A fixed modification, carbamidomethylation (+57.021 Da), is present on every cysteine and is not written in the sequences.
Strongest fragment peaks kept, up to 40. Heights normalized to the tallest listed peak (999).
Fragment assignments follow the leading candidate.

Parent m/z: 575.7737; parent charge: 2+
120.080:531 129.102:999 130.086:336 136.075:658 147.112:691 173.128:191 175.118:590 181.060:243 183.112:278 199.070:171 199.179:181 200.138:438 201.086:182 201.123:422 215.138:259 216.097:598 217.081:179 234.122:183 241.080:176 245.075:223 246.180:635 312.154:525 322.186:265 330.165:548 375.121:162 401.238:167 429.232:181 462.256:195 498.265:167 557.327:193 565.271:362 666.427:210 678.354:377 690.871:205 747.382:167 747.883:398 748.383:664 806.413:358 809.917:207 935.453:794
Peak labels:
mz,ion
175.118,y1 +R
322.186,y2 +F
565.271,y4 +NE
678.354,y5 +L
806.413,y6 +Q
935.453,y7 +E
216.097,b2 +SQ
199.070,b2-NH3
120.080,F immonium
Hits:
* SQEQLNEFR, 99%
Mods: none
Formula: C48H75N15O18
Error: -7.5 ppm
Intensity explained: 28%
Backbone bonds with an ion: 6 of 8
Species: Mus musculus
Precursor neutral mass: 1149.533 Da
Specificity: one end was not made by the enzyme

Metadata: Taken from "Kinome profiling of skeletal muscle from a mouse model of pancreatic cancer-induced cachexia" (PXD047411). Origin (species): Mus musculus. Experimental condition: strain: C57BL/6J; material: quadriceps muscle; extract: multiplexed kinase inhibitor bead enrichment. The digesting enzyme was trypsin. MS instrument: Q Exactive HF | fragmentation: HCD.